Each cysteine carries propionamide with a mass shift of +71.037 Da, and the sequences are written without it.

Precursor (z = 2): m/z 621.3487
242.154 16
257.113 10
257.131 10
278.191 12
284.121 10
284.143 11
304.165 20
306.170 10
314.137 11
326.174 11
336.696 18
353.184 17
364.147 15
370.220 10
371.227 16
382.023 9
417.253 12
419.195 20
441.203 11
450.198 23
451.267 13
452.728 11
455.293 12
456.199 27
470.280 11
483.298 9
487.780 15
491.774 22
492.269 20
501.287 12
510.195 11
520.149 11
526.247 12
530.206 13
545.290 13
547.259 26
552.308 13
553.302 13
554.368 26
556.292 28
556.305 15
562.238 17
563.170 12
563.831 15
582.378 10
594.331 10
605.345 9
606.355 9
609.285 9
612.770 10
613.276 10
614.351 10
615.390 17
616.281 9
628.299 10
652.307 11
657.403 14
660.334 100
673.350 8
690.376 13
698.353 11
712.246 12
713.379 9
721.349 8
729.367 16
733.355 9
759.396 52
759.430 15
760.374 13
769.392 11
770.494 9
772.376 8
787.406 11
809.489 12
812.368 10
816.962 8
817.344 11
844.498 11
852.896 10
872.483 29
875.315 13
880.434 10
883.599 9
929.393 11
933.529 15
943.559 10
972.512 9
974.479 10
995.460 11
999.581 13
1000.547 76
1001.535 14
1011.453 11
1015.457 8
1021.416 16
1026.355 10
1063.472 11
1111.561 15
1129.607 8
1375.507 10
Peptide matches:
1) LQQIVLQDER (confidence 0.99)
PTMs: none | Precursor mass error: +4.3 ppm | Intensity explained: 30% | Bond coverage: 7 of 9 | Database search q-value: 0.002 | Measured neutral mass: 1240.683 Da | Residues the ladder does not order: L1-Q2, E9-R10
Assignments:
  660.33 y5
  1000.55 y8
  759.40 y6
  872.48 y7
  556.29 y9-NH3++
  547.26 y4
  491.77 y8-H2O++
  304.17 y2
  492.27 y8-NH3++
  419.20 y3
  353.18 b3-NH3
  242.15 b2
  1111.56 y9-NH3
  483.30 b4

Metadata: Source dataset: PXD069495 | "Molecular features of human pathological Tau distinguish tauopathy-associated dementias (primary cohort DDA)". The sample derives from Homo sapiens. Sample conditions: material: cerebral cortex; clinical group: Alzheimer disease; extract: sarkosyl-insoluble fraction. Proteins were digested with trypsin. Acquisition was done on timsTOF Pro.